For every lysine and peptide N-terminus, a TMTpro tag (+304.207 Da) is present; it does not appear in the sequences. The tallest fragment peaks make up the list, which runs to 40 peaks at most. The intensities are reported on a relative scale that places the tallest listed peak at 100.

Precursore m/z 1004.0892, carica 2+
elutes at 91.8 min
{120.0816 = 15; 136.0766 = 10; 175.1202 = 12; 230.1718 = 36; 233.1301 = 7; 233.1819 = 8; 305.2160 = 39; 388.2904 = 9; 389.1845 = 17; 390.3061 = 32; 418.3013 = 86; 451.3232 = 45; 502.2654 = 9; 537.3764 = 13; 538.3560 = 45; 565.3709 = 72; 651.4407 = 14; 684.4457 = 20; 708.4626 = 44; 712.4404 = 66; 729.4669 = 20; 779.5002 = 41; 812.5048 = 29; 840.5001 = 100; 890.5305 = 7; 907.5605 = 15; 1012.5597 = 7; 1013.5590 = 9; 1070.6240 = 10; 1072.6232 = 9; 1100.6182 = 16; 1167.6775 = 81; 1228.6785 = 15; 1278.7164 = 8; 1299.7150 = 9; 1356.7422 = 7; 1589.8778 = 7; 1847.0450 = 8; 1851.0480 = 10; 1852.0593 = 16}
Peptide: LFFQPYQAGLSK (prob. 99%)
Monoisotopic mass: 2006.1486 Da
Error: +7.6 ppm
Cleavages seen: 11 of 11
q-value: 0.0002
Protein: Ubiquitin-like modifier-activating enzyme 5 (Uba5, Q8VE47)
Protein positions: 114-125
Protein's organism: Mus musculus
Measured neutral mass: 2006.164 Da
Peak labels:
{120.0816 = 15 [immonium F]; 136.0766 = 10 [immonium Y]; 175.1202 = 12 [n/a]; 230.1718 = 36 [n/a]; 233.1301 = 7 [n/a]; 233.1819 = 8 [n/a]; 305.2160 = 39 [intact tag]; 388.2904 = 9 [n/a]; 389.1845 = 17 [int. QPY]; 390.3061 = 32 [a(1)]; 418.3013 = 86 [b(1)]; 451.3232 = 45 [y(1)]; 502.2654 = 9 [n/a]; 537.3764 = 13 [a(2)]; 538.3560 = 45 [y(2)]; 565.3709 = 72 [b(2)]; 651.4407 = 14 [y(3)]; 684.4457 = 20 [a(3)]; 708.4626 = 44 [y(4)]; 712.4404 = 66 [b(3)]; 729.4669 = 20 [n/a]; 779.5002 = 41 [y(5)]; 812.5048 = 29 [a(4)]; 840.5001 = 100 [b(4)]; 890.5305 = 7 [y(6)-NH3]; 907.5605 = 15 [y(6)]; 1012.5597 = 7 [n/a]; 1013.5590 = 9 [n/a]; 1070.6240 = 10 [y(7)]; 1072.6232 = 9 [a(6)]; 1100.6182 = 16 [b(6)]; 1167.6775 = 81 [y(8)]; 1228.6785 = 15 [b(7)]; 1278.7164 = 8 [y(9)-NH3]; 1299.7150 = 9 [b(8)]; 1356.7422 = 7 [b(9)]; 1589.8778 = 7 [y(11)]; 1847.0450 = 8 [n/a]; 1851.0480 = 10 [n/a]; 1852.0593 = 16 [n/a]}

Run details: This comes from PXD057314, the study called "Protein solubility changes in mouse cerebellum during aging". The sample comes from Mus musculus. Tissue fractions separated on short gels, in-gel trypsin digestion, TMT 18-plex labelling, pooling, basic pH RP offline fractionation, then nano C18 RP LC-MS/MS (90 min) on Orbitrap Exploris 480 in data-dependent HCD mode. The sample: run type: fraction series; material: cerebellum; fraction: 54. Proteins were cut into peptides with trypsin. Spectra were acquired by HCD fragmentation; the instrument was Orbitrap Exploris 480.